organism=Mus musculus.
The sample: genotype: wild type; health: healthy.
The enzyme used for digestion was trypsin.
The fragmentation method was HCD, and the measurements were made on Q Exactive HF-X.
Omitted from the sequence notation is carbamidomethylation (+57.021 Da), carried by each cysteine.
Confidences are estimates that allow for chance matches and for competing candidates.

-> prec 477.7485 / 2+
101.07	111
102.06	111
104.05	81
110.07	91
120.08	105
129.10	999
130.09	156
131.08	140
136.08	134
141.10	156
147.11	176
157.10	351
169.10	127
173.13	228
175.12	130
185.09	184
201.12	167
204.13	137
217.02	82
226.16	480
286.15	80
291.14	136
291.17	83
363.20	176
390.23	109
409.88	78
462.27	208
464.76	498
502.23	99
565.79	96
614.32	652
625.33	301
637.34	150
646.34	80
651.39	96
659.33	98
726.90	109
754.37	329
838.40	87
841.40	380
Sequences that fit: {"LSEYVSTR": "firm"}
Modifications: none
Calculated mass: 953.4818 Da
Share of listed intensity explained: 27%
Bond coverage: 6 of 7
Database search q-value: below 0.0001
Protein: Beta-1,4-N-acetylgalactosaminyltransferase 3 (B4galnt3, Q6L8S8)
Protein positions: 713-720
Species: Mus musculus
Precursor neutral mass: 953.482 Da
Ion assignments: 175.12 y1 | 363.20 y3 | 462.27 y4 | 625.33 y5 | 754.37 y6 | 841.40 y7 | 201.12 b2 | 173.13 a2 | 102.06 immonium E | 136.08 immonium Y